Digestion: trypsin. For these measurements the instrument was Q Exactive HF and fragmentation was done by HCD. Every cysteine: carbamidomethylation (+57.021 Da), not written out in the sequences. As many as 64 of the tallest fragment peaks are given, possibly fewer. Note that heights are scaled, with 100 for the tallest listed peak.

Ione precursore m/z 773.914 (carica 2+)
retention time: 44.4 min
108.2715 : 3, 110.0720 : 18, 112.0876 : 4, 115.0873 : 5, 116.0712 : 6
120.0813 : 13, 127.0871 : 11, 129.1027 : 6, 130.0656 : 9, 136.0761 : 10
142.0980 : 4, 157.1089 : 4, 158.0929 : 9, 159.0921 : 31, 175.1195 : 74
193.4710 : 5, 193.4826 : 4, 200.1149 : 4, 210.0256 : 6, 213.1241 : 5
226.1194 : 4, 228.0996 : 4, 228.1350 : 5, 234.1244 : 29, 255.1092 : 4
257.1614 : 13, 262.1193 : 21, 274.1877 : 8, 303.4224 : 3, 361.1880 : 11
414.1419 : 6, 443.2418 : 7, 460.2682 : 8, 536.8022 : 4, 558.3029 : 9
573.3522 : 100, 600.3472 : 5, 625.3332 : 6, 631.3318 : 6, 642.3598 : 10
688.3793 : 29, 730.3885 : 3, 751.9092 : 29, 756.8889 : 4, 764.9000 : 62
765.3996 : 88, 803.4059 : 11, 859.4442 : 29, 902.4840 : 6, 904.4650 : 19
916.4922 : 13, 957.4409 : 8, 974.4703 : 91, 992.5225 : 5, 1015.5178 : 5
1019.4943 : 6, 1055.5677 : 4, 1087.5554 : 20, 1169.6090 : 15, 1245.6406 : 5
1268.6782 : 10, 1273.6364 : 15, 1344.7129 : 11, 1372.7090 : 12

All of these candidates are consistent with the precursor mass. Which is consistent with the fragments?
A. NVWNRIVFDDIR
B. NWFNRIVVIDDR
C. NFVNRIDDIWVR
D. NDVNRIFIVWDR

Candidate C. Matched b and y ions: 2 for A, 2 for B, 16 for C and 4 for D.

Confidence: 0.99
Marked peaks:
112.0876	immonium R-NH3
120.0813	immonium F
157.1089	y1-H2O
158.0929	y1-NH3
159.0921	immonium W
175.1195	y1
234.1244	a2
257.1614	y2-NH3
262.1193	b2
274.1877	y2
361.1880	b3
443.2418	y3-NH3
460.2682	y3
536.8022	y8 2+
573.3522	y4
631.3318	b5
688.3793	y5
764.9000	precursor-H2O 2+
765.3996	precursor-NH3 2+
803.4059	y6
859.4442	b7
916.4922	y7
957.4409	b8-NH3
974.4703	b8
1055.5677	y8-NH3
1087.5554	b9
1169.6090	y9-NH3
1245.6406	a10
1268.6782	y10-NH3
1273.6364	b10
1344.7129	a11
1372.7090	b11